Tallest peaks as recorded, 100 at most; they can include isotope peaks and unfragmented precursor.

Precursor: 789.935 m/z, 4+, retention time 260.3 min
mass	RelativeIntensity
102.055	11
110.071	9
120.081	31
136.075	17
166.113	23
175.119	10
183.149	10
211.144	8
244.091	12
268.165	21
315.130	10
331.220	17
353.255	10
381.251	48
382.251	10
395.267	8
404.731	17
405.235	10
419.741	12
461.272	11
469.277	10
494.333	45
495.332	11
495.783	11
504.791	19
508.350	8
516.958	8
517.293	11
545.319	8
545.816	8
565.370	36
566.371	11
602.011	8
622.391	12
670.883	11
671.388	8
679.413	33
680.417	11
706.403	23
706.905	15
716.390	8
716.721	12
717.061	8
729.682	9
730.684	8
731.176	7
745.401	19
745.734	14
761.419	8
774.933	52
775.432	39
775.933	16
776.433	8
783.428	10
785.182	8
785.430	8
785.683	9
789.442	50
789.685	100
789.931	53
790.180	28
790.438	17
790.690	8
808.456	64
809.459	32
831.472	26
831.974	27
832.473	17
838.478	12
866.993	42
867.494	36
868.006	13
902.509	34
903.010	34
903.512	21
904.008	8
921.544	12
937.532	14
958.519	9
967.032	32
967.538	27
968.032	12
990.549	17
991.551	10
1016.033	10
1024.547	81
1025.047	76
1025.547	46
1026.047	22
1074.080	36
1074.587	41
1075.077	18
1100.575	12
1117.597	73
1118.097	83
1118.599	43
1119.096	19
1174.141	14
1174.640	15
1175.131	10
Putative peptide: (ac)-IGGILANELSVDEAALHAAVIAINEAIDRR
ID confidence: highly likely, 90%
Also possible: none
Modified residues: acetylation on the N-terminus; Elemental formula: C137H230N40O45; Matched intensity: 61%; Backbone bonds with an ion: 13 of 29; From protein: Ras GTPase-activating-like protein IQGAP1 (IQGAP1, P46940)
Annotated peaks: 175.119 y1+ | 331.220 y2+ | 166.113 y2++ | 670.883 y12++ | 706.403 y13++ | 774.933 y14++ | 516.958 y14+++ | 831.472 y15++ | 866.993 y16++ | 902.509 y17++ | 602.011 y17+++ | 967.032 y18++ | 1024.547 y19++ | 1074.080 y20++ | 716.390 y20+++ | 1117.597 y21++ | 745.401 y21+++ | 1174.141 y22++ | 958.519 y18-NH3++ | 1016.033 y19-NH3++ | 785.430 prec-H2O++++ | 789.931 prec++++ | 244.091 internal-NE | 315.130 internal-ANE | 102.055 imm(E) | 110.071 imm(H) | 517.293 y14+++ iso1 | 671.388 y12++ iso1 | 706.905 y13++ iso1 | 716.721 y20+++ iso1 | 717.061 y20+++ iso2 | 745.734 y21+++ iso1 | 775.432 y14++ iso1 | 775.933 y14++ iso2 | 776.433 y14++ iso3 | 785.683 prec-H2O++++ iso1 | 790.180 prec++++ iso1 | 831.974 y15++ iso1 | 832.473 y15++ iso2 | 867.494 y16++ iso1 | 903.010 y17++ iso1 | 903.512 y17++ iso2 | 904.008 y17++ iso3 | 967.538 y18++ iso1 | 968.032 y18++ iso2 | 1025.047 y19++ iso1 | 1025.547 y19++ iso2 | 1026.047 y19++ iso3 | 1074.587 y20++ iso1 | 1118.097 y21++ iso1 | 1118.599 y21++ iso2 | 1119.096 y21++ iso3 | 1174.640 y22++ iso1 | 1175.131 y22++ iso2

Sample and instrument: The sample material stems from Homo sapiens. Sample details: strain: HCT116; material: cells; medium: SILAC RPMI 1640 with dialysed fetal bovine serum; method: triple SILAC, Q Exactive DDA Top12 proteome. Proteins were proteolysed with trypsin. Note that fragmentation was by HCD.